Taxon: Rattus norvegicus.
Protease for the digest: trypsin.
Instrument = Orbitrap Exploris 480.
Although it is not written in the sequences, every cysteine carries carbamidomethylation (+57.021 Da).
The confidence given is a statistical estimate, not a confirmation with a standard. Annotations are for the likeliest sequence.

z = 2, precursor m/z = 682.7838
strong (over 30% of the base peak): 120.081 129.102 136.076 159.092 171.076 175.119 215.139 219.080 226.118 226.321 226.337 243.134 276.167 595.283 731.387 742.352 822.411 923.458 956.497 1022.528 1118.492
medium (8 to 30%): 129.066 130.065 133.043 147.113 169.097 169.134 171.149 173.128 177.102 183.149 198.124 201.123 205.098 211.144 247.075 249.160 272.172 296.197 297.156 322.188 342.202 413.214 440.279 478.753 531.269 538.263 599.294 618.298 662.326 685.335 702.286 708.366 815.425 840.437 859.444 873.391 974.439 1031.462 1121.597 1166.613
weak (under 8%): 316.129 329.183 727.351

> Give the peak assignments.
y(1) +R at 175.119, y(2) +F at 322.188, y(4) +SE at 538.263, y(5) +F at 685.335, y(6) +G at 742.352, y(7) +M at 873.391, y(8) +T at 974.439, y(9) +G at 1031.462, y(10) +S at 1118.492, b(2) +DM at 247.075, a(2) at 219.080, Imm-F at 120.081

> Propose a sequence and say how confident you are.
DMSGTMGFSEFR [0.99]
Probable second peptide in the scan: ELVVTNLGFDTR [z=2] - b(2) at 243.134, y(2) at 276.167, b(3) at 342.202, y(5) at 595.283, y(6) at 708.366, y(7) at 822.411, y(8) at 923.458, y(9) at 1022.528, y(10) at 1121.597